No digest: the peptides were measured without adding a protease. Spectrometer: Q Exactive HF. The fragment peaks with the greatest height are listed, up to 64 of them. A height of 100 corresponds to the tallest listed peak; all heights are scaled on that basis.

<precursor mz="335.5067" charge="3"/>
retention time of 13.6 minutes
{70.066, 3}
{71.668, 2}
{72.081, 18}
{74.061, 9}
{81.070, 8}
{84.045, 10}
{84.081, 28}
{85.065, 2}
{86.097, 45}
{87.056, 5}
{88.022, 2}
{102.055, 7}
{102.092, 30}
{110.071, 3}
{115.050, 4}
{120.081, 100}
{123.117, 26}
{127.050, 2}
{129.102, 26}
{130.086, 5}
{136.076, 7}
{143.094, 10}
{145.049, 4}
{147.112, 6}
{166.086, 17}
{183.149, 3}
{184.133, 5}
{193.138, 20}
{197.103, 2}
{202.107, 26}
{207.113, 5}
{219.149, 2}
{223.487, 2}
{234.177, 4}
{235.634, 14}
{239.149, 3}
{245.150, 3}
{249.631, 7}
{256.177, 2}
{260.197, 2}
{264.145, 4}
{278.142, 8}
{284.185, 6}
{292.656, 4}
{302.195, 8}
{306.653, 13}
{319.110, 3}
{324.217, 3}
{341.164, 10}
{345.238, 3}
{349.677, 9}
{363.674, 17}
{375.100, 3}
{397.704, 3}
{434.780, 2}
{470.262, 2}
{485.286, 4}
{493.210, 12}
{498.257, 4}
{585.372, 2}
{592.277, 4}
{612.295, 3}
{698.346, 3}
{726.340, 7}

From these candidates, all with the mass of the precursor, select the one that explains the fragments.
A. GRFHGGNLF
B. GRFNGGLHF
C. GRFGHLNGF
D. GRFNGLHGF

Answer: A

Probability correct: 99%
Interpreted peaks: immonium L/I = 86.097, immonium N = 87.056, immonium H = 110.071, immonium F = 120.081, y1 = 166.086, b2-17 = 197.103, b4(2+) = 249.631, b5(2+) = 278.142, b6(2+) = 306.653, b7(2+) = 363.674, a4 = 470.262, b4 = 498.257, b6 = 612.295, a7 = 698.346, b7 = 726.340